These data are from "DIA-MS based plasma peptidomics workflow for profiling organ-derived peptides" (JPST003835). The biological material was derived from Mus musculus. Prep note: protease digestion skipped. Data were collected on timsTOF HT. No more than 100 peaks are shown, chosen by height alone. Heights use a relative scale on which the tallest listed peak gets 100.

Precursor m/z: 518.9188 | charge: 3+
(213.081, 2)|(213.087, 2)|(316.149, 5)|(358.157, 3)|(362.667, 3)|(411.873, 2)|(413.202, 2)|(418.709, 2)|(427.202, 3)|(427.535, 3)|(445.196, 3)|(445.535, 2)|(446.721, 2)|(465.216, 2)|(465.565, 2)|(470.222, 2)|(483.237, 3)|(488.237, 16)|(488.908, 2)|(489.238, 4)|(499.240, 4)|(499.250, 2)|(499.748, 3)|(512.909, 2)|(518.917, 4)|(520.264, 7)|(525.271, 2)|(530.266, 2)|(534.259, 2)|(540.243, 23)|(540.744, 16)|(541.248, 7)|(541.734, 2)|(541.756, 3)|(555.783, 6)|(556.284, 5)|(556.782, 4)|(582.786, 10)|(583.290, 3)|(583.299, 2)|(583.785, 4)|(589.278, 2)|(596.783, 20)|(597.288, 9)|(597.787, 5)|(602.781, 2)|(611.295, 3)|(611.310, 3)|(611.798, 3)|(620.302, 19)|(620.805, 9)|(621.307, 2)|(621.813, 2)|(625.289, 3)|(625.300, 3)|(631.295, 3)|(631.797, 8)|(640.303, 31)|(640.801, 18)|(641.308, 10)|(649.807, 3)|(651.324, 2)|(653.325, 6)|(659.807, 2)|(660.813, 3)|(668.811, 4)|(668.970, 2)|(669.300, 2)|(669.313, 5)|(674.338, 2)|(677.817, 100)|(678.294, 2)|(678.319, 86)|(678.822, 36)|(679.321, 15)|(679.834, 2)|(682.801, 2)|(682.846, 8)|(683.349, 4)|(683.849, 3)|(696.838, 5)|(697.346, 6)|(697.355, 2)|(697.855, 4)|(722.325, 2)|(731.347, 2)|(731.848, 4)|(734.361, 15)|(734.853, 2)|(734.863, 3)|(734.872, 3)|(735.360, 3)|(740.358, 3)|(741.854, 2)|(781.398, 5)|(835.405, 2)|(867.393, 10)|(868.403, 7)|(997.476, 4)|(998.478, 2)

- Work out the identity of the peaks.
  488.237 (y5); 625.289 (y6 +H); 781.398 (y7 +R); 997.476 (y9 +SE); 499.240 (y9++); 555.783 (y10++ +L); 620.302 (y11++ +E); 677.817 (y12++ +D); 734.361 (y13++ +L); 316.149 (b3 +SLD); 445.196 (b4 +E); 534.259 (b9++); 582.786 (b10++ +P); 640.303 (b11++ +D); 696.838 (b12++ +L); 740.358 (b13++ +S); 470.222 (y5-H2O); 446.721 (y8-H2O++); 611.295 (y11-H2O++); 611.798 (y11-NH3++); 668.811 (y12-H2O++); 669.313 (y12-NH3++); 631.295 (b11-H2O++); 631.797 (b11-NH3++); 731.347 (b13-H2O++); 731.848 (b13-NH3++); 512.909 (prec-H2O+++); 518.917 (prec+++); 213.087 (internal PD); 413.202 (internal PDLS); 520.264 (internal ERHP); 489.238 (y5 isotope); 556.284 (y10++ isotope); 556.782 (y10++ 2nd isotope); 583.290 (b10++ isotope); 620.805 (y11++ isotope); 621.307 (y11++ 2nd isotope); 621.813 (y11++ 3rd isotope); 640.801 (b11++ isotope); 641.308 (b11++ 2nd isotope); 678.319 (y12++ isotope); 678.822 (y12++ 2nd isotope); 679.321 (y12++ 3rd isotope); 697.346 (b12++ isotope); 734.863 (y13++ isotope); 735.360 (y13++ 2nd isotope); 998.478 (y9 isotope)

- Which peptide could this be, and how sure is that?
  * SLDELSERHPDLSG 99%